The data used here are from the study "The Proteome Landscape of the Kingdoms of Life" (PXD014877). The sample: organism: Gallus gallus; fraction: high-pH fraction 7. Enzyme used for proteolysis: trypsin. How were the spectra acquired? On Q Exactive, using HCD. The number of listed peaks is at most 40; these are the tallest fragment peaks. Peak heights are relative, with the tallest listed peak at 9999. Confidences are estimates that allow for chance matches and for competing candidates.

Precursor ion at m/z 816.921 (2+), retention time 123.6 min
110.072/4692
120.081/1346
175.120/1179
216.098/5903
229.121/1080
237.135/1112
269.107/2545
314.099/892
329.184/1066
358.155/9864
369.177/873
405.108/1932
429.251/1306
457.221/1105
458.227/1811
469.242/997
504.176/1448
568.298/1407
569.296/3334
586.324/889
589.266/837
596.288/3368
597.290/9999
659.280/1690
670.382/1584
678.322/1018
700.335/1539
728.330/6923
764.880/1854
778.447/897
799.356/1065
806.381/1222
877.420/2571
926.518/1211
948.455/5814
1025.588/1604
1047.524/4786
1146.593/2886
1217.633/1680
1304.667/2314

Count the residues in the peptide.
It has 15 residues.

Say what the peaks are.
y_1	175.120
y_5	678.322
y_6	806.381
y_7	877.420
y_8	948.455
y_9	1047.524
y_10	1146.593
y_11	1217.633
y_12	1304.667
b_2	216.098
b_3	329.184
b_6	586.324
b_5-H2O	469.242
b_6-NH3	569.296

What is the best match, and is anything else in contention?
TNLSAVVAAQSTWER
Chance of being right: 99%

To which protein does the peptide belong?
Signal recognition particle subunit SRP72 (SRP72, A0A8V0XLE4, Gallus gallus), residues 150 to 164 (shared; other genes: 1).

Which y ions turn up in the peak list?
y1, y5, y6, y7, y8, y9, y10, y11 and y12.

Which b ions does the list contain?
b2, b3 and b6.